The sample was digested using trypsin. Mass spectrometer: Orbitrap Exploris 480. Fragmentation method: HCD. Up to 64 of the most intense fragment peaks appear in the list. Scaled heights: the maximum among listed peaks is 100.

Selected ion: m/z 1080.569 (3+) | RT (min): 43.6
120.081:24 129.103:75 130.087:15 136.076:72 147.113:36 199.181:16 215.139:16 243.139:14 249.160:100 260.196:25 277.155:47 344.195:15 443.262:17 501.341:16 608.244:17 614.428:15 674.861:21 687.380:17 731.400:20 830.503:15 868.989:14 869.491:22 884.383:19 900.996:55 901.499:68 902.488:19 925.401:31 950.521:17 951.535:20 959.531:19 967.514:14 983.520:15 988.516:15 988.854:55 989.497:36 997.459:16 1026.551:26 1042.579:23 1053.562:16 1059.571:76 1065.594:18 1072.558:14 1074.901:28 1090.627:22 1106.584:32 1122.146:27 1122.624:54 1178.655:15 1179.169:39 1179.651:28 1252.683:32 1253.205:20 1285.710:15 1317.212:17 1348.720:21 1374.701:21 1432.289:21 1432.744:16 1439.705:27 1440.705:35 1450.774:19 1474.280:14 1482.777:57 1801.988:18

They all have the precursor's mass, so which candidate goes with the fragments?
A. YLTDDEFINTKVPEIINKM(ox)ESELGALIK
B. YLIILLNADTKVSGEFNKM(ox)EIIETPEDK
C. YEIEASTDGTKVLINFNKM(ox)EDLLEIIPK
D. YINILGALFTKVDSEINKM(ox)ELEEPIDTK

The answer is A. Matched b and y ions per candidate: 17 for A, 2 for B, 2 for C and 2 for D.

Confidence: 0.99
Peaks accounted for: 147.113 (y1 +K); 260.196 (y2 +I); 501.341 (y5 +GAL); 614.428 (y6 +L); 830.503 (y8 +SE); 959.531 (y9 +E); 1106.584 (y10 +M(ox)); 1348.720 (y12 +NK); 674.861 (y12 2+); 731.400 (y13 2+ +I); 900.996 (y16 2+ +PEI); 950.521 (y17 2+ +V); 1178.655 (y21 2+); 988.516 (y26 3+); 277.155 (b2 +YL); 884.383 (b7); 997.459 (b8 +I); 1439.705 (b12); 129.103 (y1-H2O); 130.087 (y1-NH3); 1042.579 (y10-CH4SO); 249.160 (a2); 1074.901 (precursor-NH3 3+); 344.195 (int(NTK)); 443.262 (int(NTKV)); 120.081 (F immonium); 136.076 (Y immonium); 901.499 (y16 2+ M+1); 1440.705 (b12 M+1)